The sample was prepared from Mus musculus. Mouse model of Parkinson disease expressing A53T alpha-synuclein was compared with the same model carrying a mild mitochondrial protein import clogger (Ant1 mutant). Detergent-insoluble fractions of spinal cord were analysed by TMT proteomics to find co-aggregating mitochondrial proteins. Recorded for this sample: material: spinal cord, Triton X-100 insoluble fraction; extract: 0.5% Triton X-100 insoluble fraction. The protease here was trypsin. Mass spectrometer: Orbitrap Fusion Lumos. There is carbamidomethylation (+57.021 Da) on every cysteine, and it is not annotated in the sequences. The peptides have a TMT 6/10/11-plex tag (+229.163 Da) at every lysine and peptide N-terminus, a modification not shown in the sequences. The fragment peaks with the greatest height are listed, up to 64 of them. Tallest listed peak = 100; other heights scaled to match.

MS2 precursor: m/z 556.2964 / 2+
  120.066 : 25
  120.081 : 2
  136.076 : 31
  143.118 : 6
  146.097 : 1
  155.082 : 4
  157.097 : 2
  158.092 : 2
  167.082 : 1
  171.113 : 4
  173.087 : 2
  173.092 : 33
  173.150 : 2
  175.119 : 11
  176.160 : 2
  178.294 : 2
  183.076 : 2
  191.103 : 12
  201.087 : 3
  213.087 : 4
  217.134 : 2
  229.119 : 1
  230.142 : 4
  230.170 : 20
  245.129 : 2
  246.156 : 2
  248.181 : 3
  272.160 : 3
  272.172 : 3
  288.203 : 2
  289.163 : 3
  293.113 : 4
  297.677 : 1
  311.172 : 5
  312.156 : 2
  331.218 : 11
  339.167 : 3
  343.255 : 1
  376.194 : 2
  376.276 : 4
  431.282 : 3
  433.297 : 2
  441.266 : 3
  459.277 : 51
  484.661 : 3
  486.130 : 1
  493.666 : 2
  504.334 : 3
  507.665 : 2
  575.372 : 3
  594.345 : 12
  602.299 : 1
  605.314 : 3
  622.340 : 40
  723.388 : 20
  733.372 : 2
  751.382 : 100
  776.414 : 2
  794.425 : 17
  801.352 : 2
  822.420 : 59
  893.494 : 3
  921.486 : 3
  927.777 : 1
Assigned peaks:
y_1: 120.07
y_2: 191.10
b_1: 331.22
b_2: 459.28
b_3: 622.34
b_4: 751.38
b_5: 822.42
b_6: 921.49
y_2-H2O: 173.09
y_3-H2O: 272.16
b_2-H2O: 441.27
b_3-NH3: 605.31
b_4-H2O: 733.37
a_2: 431.28
a_3: 594.35
a_4: 723.39
a_5: 794.43
a_6: 893.49
internal-AV-CO: 143.12
internal-AV: 171.11
internal-EA-H2O: 183.08
internal-EA: 201.09
internal-YE: 293.11
Y immonium: 136.08
whole tag: 230.17
Top hit: TQYEAVAT
Match confidence: 99%
Alternatives: nothing close
Mods: only the fixed ones
Mass error: +2.0 ppm
Matched intensity: 83%
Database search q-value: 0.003
Protein's organism: Mus musculus
Measured neutral mass: 1110.578 Da
Cleavage: one end was not made by the enzyme
Stretches of unproven order: none